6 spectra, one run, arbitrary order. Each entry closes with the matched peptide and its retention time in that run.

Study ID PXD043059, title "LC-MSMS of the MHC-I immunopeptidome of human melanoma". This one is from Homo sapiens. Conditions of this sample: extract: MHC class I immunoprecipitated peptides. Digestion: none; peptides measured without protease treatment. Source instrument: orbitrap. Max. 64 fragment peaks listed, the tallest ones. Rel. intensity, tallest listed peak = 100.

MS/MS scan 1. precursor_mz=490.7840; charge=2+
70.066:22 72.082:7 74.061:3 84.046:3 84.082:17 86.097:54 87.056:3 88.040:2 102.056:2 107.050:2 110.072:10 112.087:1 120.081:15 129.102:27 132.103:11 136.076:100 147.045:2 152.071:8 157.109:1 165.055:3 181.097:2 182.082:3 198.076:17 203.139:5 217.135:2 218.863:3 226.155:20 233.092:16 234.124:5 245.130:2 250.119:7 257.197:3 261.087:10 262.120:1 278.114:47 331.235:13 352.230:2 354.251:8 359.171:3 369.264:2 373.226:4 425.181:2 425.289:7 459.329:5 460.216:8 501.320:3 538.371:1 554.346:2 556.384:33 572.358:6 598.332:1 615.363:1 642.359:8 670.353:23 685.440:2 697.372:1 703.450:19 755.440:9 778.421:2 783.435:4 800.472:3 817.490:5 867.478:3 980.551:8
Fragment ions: 132.103 is y(1); 203.139 is y(2); 331.235 is y(3); 459.329 is y(4); 556.384 is y(5); 703.450 is y(6); 352.230 is y(6)++; 817.490 is y(7); 278.114 is b(2); 425.181 is b(3); 778.421 is b(6); 800.472 is y(7)-NH3; 261.087 is b(2)-NH3; 250.119 is a(2); 980.551 is precursor; 217.135 is internal FP-CO; 226.155 is internal PK; 234.124 is internal NF-CO; 245.130 is internal FP; 257.197 is internal KK; 262.120 is internal NF; 354.251 is internal PKK; 359.171 is internal NFP; 373.226 is internal FPK; 425.289 is internal PKKA; 501.320 is internal FPKK; 70.066 is Imm-P; 84.082 is Imm-K-NH3; 86.097 is Imm-L/I; 87.056 is Imm-N; 120.081 is Imm-F; 136.076 is Imm-Y
Ranked matches:
1. YNFPKKAL - 99%
Eluted at 46.1 min

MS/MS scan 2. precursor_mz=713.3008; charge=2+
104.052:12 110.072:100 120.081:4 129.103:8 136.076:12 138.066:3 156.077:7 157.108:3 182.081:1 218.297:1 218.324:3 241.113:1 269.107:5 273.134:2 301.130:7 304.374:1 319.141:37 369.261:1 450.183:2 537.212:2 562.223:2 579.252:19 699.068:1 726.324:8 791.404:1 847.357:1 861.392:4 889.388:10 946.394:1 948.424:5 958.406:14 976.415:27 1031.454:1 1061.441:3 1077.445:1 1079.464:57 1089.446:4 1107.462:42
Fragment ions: 182.081 is y(1); 319.141 is y(2); 450.183 is y(3); 537.212 is y(4); 847.357 is y(6); 579.252 is b(5); 726.324 is b(6); 889.388 is b(7); 976.415 is b(8); 1107.462 is b(9); 301.130 is y(2)-H2O; 562.223 is b(5)-NH3; 958.406 is b(8)-H2O; 1089.446 is b(9)-H2O; 861.392 is a(7); 948.424 is a(8); 1079.464 is a(9); 241.113 is internal MH-CO; 269.107 is internal MH; 104.052 is Imm-M; 110.072 is Imm-H; 120.081 is Imm-F; 136.076 is Imm-Y
Ranked matches:
1. RYGSDFYSMHY - 99%
Eluted at 55.8 min

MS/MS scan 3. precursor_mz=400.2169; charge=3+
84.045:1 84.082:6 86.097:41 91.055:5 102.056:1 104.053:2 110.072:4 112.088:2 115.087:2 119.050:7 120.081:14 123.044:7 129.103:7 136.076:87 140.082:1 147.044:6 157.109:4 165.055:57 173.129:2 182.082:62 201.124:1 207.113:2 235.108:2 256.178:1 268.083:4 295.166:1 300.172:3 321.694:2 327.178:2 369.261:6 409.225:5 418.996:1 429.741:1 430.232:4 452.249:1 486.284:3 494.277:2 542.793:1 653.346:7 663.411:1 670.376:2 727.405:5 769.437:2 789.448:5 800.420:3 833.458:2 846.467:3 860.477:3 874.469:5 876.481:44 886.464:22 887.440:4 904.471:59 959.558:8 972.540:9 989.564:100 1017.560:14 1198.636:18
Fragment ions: 182.082 is y(1); 295.166 is y(2); 300.172 is b(5)++; 670.376 is b(6); 409.225 is b(7)++; 904.471 is b(8); 1017.560 is b(9); 653.346 is b(6)-NH3; 327.178 is b(6)-NH3++; 800.420 is b(7)-NH3; 886.464 is b(8)-H2O; 876.481 is a(8); 989.564 is a(9); 1198.636 is precursor; 173.129 is internal SL-CO; 201.124 is internal SL; 207.113 is internal FS-CO; 235.108 is internal FS; 84.045 is Imm-Q-NH3; 86.097 is Imm-L/I; 112.088 is Imm-R-NH3; 120.081 is Imm-F; 136.076 is Imm-Y
Ranked matches:
1. RQASRAFSLY - 99%
Eluted at 48.6 min

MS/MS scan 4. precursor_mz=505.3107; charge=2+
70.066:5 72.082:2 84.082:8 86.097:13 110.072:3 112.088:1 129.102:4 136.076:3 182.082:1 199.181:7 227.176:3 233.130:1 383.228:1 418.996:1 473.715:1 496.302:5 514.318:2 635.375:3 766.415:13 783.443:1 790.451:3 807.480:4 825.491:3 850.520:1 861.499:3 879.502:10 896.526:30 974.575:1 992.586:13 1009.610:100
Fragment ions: 496.302 is y(4); 783.443 is y(6); 896.526 is y(7); 227.176 is b(2); 514.318 is b(4); 807.480 is b(6); 635.375 is y(5)-NH3; 766.415 is y(6)-NH3; 879.502 is y(7)-NH3; 790.451 is b(6)-NH3; 199.181 is a(2); 1009.610 is precursor; 86.097 is Imm-L/I; 110.072 is Imm-H; 112.088 is Imm-R-NH3
Ranked matches:
1. LLMRHRAL - 99%
Eluted at 33.6 min

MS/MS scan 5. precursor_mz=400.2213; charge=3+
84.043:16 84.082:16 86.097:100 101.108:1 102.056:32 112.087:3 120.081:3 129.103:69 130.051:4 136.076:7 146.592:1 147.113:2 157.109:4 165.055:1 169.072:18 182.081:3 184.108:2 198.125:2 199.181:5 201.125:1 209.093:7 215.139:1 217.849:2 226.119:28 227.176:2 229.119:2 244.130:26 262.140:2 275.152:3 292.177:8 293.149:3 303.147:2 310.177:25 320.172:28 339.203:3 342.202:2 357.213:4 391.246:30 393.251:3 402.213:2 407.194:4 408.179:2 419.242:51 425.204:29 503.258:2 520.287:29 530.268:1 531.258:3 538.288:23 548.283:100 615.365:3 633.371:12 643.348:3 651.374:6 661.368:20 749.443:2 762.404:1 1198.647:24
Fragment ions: 182.081 is y(1); 310.177 is y(2); 425.204 is y(3); 538.288 is y(4); 651.374 is y(5); 320.172 is b(2); 419.242 is b(3); 548.283 is b(4); 661.368 is b(5); 293.149 is y(2)-NH3; 407.194 is y(3)-H2O; 408.179 is y(3)-NH3; 762.404 is y(6)-H2O; 303.147 is b(2)-NH3; 402.213 is b(3)-NH3; 530.268 is b(4)-H2O; 531.258 is b(4)-NH3; 292.177 is a(2); 391.246 is a(3); 520.287 is a(4); 633.371 is a(5); 1198.647 is precursor; 199.181 is internal LL-CO; 201.125 is internal VE-CO; 227.176 is internal LL; 229.119 is internal VE; 244.130 is internal DK; 342.202 is internal VEL; 357.213 is internal LDK; 84.082 is Imm-K-NH3; 86.097 is Imm-L/I; 101.108 is Imm-K; 102.056 is Imm-E; 112.087 is Imm-R-NH3; 136.076 is Imm-Y
Ranked matches:
1. RYVELLDKY - 99%
Eluted at 58.1 min

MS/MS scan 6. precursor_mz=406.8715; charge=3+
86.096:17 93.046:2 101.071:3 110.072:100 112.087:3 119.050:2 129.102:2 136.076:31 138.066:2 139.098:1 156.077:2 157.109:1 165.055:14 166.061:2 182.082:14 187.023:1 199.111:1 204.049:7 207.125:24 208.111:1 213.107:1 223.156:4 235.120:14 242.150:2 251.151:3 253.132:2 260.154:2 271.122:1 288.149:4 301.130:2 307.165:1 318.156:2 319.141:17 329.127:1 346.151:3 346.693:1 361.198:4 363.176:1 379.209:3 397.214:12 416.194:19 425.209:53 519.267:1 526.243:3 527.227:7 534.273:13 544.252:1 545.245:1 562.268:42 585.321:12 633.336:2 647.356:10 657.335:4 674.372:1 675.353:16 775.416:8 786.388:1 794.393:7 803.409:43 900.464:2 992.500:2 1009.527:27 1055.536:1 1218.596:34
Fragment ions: 182.082 is y(1); 319.141 is y(2); 416.194 is y(3); 544.252 is y(4); 657.335 is y(5); 794.393 is y(6); 288.149 is b(2); 425.209 is b(3); 213.107 is b(3)++; 562.268 is b(4); 675.353 is b(5); 803.409 is b(6); 900.464 is b(7); 519.267 is b(8)++; 301.130 is y(2)-H2O; 526.243 is y(4)-H2O; 527.227 is y(4)-NH3; 271.122 is b(2)-NH3; 545.245 is b(4)-NH3; 786.388 is b(6)-NH3; 260.154 is a(2); 397.214 is a(3); 534.273 is a(4); 647.356 is a(5); 775.416 is a(6); 1218.596 is precursor; 207.125 is internal PH-CO; 223.156 is internal HI-CO; 235.120 is internal PH; 242.150 is internal IQ; 251.151 is internal HI; 363.176 is internal QPH; 379.209 is internal HIQ; 86.096 is Imm-L/I; 101.071 is Imm-Q; 110.072 is Imm-H; 112.087 is Imm-R-NH3; 136.076 is Imm-Y
Ranked matches:
1. RMHHIQPHY - 99%
Eluted at 28.4 min